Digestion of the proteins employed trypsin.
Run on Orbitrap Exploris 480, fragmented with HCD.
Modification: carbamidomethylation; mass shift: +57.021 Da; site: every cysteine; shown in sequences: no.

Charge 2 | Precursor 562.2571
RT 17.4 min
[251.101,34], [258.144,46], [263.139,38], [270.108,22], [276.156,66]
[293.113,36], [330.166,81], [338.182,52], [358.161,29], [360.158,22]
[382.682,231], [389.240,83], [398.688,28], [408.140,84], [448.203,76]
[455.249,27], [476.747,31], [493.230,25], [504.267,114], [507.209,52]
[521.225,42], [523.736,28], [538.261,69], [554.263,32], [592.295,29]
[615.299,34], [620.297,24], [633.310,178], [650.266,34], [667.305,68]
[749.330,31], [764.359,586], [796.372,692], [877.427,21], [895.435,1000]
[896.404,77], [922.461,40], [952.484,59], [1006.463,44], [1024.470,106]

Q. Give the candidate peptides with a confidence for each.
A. VEMPEAEYR 99%

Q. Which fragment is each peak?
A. 338.18 y2, 538.26 y4, 667.31 y5, 764.36 y6, 382.68 y6²⁺, 448.20 y7²⁺, 360.16 b3

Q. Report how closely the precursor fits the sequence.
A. m/z calculated: 562.2581. Resulting error: -1.7 ppm.

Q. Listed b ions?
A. b3.